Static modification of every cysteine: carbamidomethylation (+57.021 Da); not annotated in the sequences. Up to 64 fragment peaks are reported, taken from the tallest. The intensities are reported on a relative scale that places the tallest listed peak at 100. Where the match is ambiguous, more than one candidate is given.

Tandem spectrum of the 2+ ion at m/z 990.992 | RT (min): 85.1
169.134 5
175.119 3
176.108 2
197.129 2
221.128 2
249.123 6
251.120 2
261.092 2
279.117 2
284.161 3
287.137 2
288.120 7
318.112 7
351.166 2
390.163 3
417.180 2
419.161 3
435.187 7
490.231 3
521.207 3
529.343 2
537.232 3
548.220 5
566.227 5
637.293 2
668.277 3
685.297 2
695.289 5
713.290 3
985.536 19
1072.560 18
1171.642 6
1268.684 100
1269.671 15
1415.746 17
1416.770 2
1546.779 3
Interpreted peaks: 175.119 is y1 | 529.343 is y5 | 985.536 is y9 | 1072.560 is y10 | 1171.642 is y11 | 1268.684 is y12 | 1415.746 is y13 | 1546.779 is y14 | 249.123 is b2 | 435.187 is b4 | 566.227 is b5 | 713.290 is b6 | 417.180 is b4-H2O | 548.220 is b5-H2O | 695.289 is b6-H2O | 221.128 is a2 | 685.297 is a6 | 169.134 is int(PV-CO) | 197.129 is int(PV) | 251.120 is int(MF-CO) | 261.092 is int(EM) | 279.117 is int(MF) | 284.161 is int(PVS) | 288.120 is int(TGE) | 318.112 is int(GEM) | 419.161 is int(TGEM)
Candidate sequences:
1. FTGEMFPVSPETEAVIAR [near certain]
Elemental formula: C89H137N21O28S | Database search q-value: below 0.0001 | Precursor neutral mass: 1979.969 Da | Residues whose order the peaks leave open: F1-T2, G3-E4, P10-E13, A14-A17

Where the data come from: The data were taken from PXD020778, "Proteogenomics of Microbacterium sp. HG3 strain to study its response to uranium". The analysed material came from Microbacterium sp. The peptides result from digestion with trypsin. The experiment used Q Exactive HF as its mass spectrometer.